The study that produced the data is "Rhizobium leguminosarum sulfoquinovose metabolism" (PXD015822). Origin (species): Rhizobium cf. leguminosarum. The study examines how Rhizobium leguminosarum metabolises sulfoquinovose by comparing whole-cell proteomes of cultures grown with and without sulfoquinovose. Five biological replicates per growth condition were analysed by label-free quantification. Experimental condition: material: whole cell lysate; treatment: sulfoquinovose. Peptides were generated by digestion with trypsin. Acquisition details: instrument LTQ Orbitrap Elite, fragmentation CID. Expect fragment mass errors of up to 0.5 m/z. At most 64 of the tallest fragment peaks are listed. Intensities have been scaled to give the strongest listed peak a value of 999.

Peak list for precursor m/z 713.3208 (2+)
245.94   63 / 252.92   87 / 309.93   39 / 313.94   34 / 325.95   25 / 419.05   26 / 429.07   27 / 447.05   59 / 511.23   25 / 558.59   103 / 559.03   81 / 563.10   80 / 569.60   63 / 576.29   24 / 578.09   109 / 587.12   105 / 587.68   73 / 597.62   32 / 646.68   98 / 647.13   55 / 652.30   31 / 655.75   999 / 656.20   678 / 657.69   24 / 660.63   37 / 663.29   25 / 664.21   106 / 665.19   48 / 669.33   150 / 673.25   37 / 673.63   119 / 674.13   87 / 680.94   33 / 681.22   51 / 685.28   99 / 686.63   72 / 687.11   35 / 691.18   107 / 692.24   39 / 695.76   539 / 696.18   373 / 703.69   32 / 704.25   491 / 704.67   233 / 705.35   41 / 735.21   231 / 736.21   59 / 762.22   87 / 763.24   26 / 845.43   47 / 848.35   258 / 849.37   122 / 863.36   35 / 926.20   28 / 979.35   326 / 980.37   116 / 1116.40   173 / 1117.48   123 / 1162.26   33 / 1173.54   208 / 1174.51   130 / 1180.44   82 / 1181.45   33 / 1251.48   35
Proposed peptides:
  DHGHMLATGMEAR	secure
Modified residues: none; Elemental formula: C57H92N20O19S2; Theoretical neutral mass: 1424.6289 Da; Error: -1.3 ppm; Neutral mass: 1424.627 Da; Order taken from the database: G9-E11
Labelled peaks: 245.94 y2, 563.10 y5, 664.21 y6, 735.21 y7, 848.35 y8, 979.35 y9, 1116.40 y10, 558.59 y10++, 1173.54 y11, 587.12 y11++, 655.75 y12++, 252.92 b2, 309.93 b3, 447.05 b4, 578.09 b5, 691.18 b6, 762.22 b7, 863.36 b8, 1180.44 b11, 1251.48 b12, 647.13 y6-NH3, 646.68 y12-H2O++, 429.07 b4-H2O, 673.25 b6-H2O, 419.05 a4, 663.29 a6, 704.25 p-H2O++, 665.19 y6 isotope, 692.24 b6 isotope, 736.21 y7 isotope, 763.24 b7 isotope, 849.37 y8 isotope, 980.37 y9 isotope, 1117.48 y10 isotope, 1174.51 y11 isotope, 1181.45 b11 isotope